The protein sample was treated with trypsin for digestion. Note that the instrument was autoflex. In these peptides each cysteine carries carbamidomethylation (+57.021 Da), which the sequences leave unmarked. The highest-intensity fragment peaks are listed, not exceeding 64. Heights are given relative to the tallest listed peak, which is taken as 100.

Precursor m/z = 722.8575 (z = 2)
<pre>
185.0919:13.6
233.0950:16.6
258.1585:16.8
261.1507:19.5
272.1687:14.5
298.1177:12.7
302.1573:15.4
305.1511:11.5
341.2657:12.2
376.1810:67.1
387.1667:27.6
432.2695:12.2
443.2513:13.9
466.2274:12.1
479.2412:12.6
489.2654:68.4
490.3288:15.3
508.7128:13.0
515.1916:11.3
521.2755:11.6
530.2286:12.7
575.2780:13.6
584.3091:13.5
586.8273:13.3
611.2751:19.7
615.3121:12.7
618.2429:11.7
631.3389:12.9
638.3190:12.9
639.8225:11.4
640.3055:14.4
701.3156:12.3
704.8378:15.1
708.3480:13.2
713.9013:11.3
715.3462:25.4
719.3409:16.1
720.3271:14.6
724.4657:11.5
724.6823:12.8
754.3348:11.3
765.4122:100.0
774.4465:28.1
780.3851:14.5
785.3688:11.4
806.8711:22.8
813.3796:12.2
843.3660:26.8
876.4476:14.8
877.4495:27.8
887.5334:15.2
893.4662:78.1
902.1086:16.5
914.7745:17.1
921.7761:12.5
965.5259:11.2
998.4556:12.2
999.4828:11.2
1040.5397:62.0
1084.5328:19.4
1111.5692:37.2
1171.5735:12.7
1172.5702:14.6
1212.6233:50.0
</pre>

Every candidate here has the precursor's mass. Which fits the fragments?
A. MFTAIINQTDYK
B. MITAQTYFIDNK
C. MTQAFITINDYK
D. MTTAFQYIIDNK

D, that is, MTTAFQYIIDNK. Matched b and y ions stand at 0 for A, 3 for B, 2 for C and 9 for D.

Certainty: 99%
Explained peaks: 376.1810: y3; 489.2654: y4; 765.4122: y6; 893.4662: y7; 1040.5397: y8; 1111.5692: y9; 1212.6233: y10; 233.0950: b2; 843.3660: b7; 876.4476: y7-NH3; 387.1667: b4-H2O